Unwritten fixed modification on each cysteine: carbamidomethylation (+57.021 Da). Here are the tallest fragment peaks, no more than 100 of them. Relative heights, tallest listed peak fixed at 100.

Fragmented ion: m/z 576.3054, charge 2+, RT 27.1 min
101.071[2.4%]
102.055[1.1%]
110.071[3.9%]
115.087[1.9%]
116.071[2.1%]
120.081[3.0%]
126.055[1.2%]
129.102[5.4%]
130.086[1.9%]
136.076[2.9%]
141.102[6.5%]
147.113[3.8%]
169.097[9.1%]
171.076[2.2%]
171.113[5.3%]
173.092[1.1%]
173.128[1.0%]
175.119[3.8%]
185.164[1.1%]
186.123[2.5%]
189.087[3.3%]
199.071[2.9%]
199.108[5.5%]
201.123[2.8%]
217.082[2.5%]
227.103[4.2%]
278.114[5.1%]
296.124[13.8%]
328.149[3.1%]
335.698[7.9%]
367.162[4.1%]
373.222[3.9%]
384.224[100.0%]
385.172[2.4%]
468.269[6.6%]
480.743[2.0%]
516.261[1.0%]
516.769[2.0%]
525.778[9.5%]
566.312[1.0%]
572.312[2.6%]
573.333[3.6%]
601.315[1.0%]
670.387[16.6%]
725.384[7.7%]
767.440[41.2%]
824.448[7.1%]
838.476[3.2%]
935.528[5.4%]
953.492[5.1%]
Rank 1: ESPAPPSLPTR (confidence 0.99)
Modifications: none; Chemical formula: C50H82N14O17; Calculated monoisotopic mass: 1150.5982 Da; Matched intensity: 74%; Backbone bonds with an ion: 7 of 10; From protein: Uncharacterized protein (BN1205_092210, B6KGI0); Location: 570-580; Residues whose order the peaks leave open: E1-S2, S7-L8, P9-T10
Assignments: {"175.119": "y1+", "373.222": "y3+", "573.333": "y5+", "670.387": "y6+", "335.698": "y6++", "767.440": "y7+", "384.224": "y7++", "838.476": "y8+", "935.528": "y9+", "468.269": "y9++", "217.082": "b2+", "385.172": "b4+", "199.071": "b2-H2O+", "296.124": "b3-H2O+", "367.162": "b4-H2O+", "102.055": "a1+", "189.087": "a2+", "141.102": "PA-CO internal", "169.097": "PA internal", "171.113": "PT-CO internal", "173.128": "SL-CO internal", "199.108": "PT internal", "201.123": "SL internal"}

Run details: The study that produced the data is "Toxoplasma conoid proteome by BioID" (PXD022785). Taxonomy: Toxoplasma gondii RH. Experimental condition: strain: RH Δku80 TATi; material: tachyzoites; treatment: biotin; dose: 150 µM; time: 24 h; medium: ED1 medium in human foreskin fibroblasts; extract: streptavidin pulldown. Protein digestion was performed with trypsin. Measured on Q Exactive.